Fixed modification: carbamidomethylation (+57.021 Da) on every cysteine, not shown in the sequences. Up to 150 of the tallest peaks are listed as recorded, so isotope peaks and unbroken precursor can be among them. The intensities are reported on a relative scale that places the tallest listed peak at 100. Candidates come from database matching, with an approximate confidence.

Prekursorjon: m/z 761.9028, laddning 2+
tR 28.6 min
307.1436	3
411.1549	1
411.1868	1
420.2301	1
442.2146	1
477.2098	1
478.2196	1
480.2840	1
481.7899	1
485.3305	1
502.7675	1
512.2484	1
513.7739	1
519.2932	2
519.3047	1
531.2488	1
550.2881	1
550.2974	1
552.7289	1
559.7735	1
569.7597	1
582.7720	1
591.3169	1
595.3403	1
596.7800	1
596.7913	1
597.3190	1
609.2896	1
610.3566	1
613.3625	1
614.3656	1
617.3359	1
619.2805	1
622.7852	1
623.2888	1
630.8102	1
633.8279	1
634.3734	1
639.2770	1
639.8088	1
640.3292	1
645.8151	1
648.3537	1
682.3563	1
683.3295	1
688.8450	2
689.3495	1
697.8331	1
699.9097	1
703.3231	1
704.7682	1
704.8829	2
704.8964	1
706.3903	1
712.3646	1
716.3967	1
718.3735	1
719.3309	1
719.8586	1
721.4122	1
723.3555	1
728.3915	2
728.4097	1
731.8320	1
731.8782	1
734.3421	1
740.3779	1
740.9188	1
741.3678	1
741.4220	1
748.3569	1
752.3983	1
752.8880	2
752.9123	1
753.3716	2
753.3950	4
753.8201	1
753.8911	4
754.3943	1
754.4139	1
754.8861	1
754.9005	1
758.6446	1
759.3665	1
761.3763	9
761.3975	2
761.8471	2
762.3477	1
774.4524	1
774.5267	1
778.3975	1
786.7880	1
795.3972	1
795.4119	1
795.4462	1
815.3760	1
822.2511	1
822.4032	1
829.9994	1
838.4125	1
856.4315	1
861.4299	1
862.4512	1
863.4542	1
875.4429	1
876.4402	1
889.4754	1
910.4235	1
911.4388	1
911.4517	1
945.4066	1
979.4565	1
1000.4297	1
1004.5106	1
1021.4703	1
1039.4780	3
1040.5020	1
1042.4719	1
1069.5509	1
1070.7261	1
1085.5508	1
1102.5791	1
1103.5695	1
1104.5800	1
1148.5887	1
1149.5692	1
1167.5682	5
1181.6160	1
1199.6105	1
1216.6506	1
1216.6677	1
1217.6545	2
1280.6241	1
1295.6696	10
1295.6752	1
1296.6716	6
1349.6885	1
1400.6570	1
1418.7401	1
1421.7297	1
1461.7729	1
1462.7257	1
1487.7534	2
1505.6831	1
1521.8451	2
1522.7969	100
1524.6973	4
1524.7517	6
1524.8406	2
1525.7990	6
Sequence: NLKKEN[Deamidated]FEVLCK
Estimated confidence: near certain, 98%
Precursor mass error: +3.2 ppm; Explained intensity: 62%; Protein match: Serotransferrin (TF, Q29443); Neutral mass: 1521.791 Da
Peaks accounted for: y2 at 307.1436, y3 at 420.2301, y4 at 519.2932, b5 at 613.3625, b5 M+1 at 614.3656, b11++ at 688.8450, b11++ M+1 at 689.3495, y11++ at 704.8829, b6 at 728.3915, precursor-H2O++ at 752.8880, precursor-NH3++ at 753.3950, precursor-NH3++ M+1 at 753.8911, precursor-NH3++ M+2 at 754.3943, precursor-NH3++ M+3 at 754.9005, y6 at 795.4119, y7 at 910.4235, b8 at 1004.5106, y8-H2O at 1021.4703, y8 at 1039.4780, b9-H2O at 1085.5508, y9-H2O at 1149.5692, y9 at 1167.5682, b10-NH3 at 1199.6105, b10 at 1216.6506, y10 at 1295.6696, y10 M+1 at 1296.6716, precursor at 1522.7969

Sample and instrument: Sample species: Chryseobacterium nematophagum. Conditions of this sample: material: culture supernatant (secreted proteins); time: overnight culture; extract: TCA precipitation. Peptides were produced with trypsin as the protease. Acquired on timsTOF HT.